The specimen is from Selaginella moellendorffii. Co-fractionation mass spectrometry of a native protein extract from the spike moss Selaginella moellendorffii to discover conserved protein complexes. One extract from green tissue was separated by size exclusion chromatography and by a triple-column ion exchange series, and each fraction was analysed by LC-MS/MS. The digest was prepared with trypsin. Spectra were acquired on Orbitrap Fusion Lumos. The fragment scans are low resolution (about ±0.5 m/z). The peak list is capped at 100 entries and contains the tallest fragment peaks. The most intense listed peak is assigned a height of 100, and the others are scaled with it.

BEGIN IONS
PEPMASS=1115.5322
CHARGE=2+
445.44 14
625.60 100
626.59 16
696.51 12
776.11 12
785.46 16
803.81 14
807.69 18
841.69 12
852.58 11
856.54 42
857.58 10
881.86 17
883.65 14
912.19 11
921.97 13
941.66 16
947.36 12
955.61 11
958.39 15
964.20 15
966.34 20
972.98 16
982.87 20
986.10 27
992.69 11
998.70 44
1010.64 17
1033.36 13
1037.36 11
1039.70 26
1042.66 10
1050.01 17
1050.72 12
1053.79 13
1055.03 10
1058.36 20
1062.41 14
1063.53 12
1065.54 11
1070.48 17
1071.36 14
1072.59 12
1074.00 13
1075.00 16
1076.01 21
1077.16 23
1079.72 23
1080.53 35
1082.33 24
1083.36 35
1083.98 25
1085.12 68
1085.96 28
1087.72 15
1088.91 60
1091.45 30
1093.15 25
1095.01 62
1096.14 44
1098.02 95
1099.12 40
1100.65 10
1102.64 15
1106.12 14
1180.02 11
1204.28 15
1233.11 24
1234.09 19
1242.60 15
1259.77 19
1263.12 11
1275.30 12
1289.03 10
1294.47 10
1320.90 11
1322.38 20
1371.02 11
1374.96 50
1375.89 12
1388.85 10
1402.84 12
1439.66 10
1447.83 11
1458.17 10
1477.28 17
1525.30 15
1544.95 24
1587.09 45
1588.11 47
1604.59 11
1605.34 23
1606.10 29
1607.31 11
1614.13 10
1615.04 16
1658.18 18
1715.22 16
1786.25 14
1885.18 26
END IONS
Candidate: DATEVTHEDFNDGIIQVQAK
Assignment confidence: 99%
PTMs: none | Molecular formula: C95H148N26O36 | Error: -2.3 ppm | Share of listed intensity explained: 19% | Cleavages seen: 11 of 19 | Source protein: AAA+ ATPase domain-containing protein (SELMODRAFT_180681, D8QPI5) | Position in protein: 392-411 | Protein's organism: Selaginella moellendorffii | Residues whose order the peaks leave open: A2-V5, H7-E8, F10-N11, G13-I14, Q18-K20
Ions assigned:
445.44 y4
807.69 y14²⁺
856.54 y8
857.58 y8 13C
883.65 b8
998.70 b9
1058.36 y19²⁺
1233.11 y11
1234.09 y11 13C
1259.77 b11
1374.96 b12
1375.89 b12 13C
1544.95 b14
1614.13 y14
1658.18 b15
1715.22 y15
1786.25 b16
1885.18 b17